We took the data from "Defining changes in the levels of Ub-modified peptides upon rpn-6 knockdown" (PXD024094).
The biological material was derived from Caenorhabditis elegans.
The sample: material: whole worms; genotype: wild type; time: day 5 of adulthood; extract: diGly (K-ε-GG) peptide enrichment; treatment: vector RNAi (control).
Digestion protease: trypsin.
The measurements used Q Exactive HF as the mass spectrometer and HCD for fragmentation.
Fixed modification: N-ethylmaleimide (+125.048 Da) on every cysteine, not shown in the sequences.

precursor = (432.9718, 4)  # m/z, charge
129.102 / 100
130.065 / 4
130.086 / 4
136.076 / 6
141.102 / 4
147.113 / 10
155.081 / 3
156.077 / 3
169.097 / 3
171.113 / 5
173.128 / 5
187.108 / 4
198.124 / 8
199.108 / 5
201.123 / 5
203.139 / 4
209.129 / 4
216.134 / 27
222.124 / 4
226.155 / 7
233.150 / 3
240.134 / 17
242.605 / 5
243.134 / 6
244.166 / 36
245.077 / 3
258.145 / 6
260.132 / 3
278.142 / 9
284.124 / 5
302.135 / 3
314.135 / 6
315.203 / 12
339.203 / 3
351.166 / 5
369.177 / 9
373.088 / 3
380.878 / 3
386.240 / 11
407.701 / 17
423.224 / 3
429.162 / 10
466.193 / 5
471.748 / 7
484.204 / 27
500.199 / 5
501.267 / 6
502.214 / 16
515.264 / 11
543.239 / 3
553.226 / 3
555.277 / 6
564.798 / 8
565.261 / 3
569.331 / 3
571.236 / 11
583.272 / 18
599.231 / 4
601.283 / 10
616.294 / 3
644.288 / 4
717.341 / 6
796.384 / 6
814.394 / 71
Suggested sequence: EKEDVVSKPTDDAAPK
Confidence: 99%
Modifications: none | Precursor error: +0.2 ppm | Cleavages seen: 13 of 15 | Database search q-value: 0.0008 | Protein's organism: Caenorhabditis elegans | Specificity: one end was not made by the enzyme
Annotated peaks: y(1)-H2O at 129.102 | y(1)-NH3 at 130.086 | int. AP-CO at 141.102 | y(1) at 147.113 | int. AP at 169.097 | int. PT-CO at 171.113 | int. VS at 187.108 | int. SK-H2O at 198.124 | int. PT at 199.108 | int. SK at 216.134 | y(2)-H2O at 226.155 | b(2)-H2O at 240.134 | b(4)-H2O^2 at 242.605 | y(2) at 244.166 | int. ED at 245.077 | b(2) at 258.145 | int. PTD at 314.135 | y(3) at 315.203 | b(3)-H2O at 369.177 | y(4) at 386.240 | y(8)^2 at 407.701 | int. PTDD at 429.162 | y(9)^2 at 471.748 | b(4)-H2O at 484.204 | int. PTDDA at 500.199 | y(5) at 501.267 | b(4) at 502.214 | y(10)^2 at 515.264 | y(11)^2 at 564.798 | int. PTDDAA at 571.236 | b(5)-H2O at 583.272 | b(5) at 601.283 | y(6) at 616.294 | y(7) at 717.341 | y(8)-H2O at 796.384 | y(8) at 814.394